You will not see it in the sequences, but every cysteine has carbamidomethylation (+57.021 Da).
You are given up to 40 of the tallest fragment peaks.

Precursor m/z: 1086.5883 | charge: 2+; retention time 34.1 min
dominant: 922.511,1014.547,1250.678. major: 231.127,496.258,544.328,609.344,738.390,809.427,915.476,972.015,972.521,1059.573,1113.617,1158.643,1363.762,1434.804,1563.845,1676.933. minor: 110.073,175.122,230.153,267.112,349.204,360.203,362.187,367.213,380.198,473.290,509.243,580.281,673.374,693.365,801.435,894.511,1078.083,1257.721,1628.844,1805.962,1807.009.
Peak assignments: 1250.678 y11; 1014.547 y9; 922.511 b8; 1113.617 y10; 1434.804 y13; 915.476 y8; 1059.573 b9; 809.427 b7; 972.521 y17 2+ 13C; 1158.643 b10; 738.390 b6; 1563.845 y14; 1363.762 y12; 544.328 y5; 609.344 b5; 972.015 y17 2+; 1676.933 y15; 496.258 b4; 267.112 int HE; 1078.083 precursor-NH3 2+; 349.204 b3-H2O; 110.073 imm H; 1257.721 b11; 1805.962 y16; 175.122 y1; 673.374 y6; 801.435 y7; 362.187 int HEL-H2O; 360.203 y3; 230.153 b2; 509.243 int HELE; 380.198 int HEL; 367.213 b3; 473.290 y4; 894.511 a8
Sequences that fit: {"TKHELEALHVVNQEALNAR": "very high"}
Modifications: none | Calculated mass: 2171.1447 Da | Mass error: +8.0 ppm | Share of listed intensity explained: 93% | Backbone bonds with an ion: 16 of 18 | Source protein: Outer dynein arm-docking complex subunit 3 (ODAD3, A5D8V7) | Order taken from the database: T1-K2, N17-A18

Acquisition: organism=Homo sapiens. Enzyme: trypsin. Ion dissociation was performed by HCD.